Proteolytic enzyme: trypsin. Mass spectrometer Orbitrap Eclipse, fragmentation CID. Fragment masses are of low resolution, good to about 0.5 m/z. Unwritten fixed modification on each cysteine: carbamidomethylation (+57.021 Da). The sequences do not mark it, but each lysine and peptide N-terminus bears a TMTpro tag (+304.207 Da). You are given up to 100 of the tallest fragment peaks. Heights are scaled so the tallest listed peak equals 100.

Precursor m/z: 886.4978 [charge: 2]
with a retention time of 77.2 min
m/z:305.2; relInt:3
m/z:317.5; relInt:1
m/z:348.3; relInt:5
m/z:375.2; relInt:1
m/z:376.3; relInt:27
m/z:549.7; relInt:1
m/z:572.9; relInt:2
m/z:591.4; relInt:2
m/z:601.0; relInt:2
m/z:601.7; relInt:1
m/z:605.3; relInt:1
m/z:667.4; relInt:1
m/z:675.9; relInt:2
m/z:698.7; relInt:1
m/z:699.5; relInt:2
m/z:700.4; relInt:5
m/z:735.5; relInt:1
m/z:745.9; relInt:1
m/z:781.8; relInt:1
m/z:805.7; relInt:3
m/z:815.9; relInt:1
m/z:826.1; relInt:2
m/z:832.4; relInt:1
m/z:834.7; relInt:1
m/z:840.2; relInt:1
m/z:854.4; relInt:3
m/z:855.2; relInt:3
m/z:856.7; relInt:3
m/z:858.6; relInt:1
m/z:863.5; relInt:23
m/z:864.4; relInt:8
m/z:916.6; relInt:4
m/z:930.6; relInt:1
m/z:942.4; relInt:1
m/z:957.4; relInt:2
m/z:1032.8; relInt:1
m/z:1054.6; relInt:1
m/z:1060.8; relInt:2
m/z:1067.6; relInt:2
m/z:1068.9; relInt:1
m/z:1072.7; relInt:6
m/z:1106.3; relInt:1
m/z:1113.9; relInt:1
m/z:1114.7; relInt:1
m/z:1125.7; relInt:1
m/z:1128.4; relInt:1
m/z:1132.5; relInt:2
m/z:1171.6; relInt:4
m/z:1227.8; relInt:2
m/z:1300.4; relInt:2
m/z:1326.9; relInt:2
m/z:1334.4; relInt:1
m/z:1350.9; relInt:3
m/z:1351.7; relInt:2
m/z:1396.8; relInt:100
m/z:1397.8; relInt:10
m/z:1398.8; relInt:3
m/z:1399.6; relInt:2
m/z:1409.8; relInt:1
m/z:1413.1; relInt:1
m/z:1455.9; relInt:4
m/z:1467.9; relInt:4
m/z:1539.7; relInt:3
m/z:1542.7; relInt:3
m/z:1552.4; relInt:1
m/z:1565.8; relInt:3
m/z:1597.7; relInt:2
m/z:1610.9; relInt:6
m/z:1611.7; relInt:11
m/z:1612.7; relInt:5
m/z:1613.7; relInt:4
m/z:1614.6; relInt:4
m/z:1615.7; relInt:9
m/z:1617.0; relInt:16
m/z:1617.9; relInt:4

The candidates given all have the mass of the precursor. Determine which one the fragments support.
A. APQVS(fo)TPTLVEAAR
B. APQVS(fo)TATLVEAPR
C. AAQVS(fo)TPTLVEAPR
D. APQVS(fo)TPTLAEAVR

Final answer: A, APQVS(fo)TPTLVEAAR.

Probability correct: 85%
Identified fragments: 856.7 -> y8+, 1072.7 -> y10+, 1171.6 -> y11+, 1396.8 -> y13+, 376.3 -> b1+, 700.4 -> b4+, 916.6 -> b6+, 1227.8 -> b9+, 1326.9 -> b10+, 1455.9 -> b11+, 348.3 -> a1+, 1397.8 -> y13+ 13C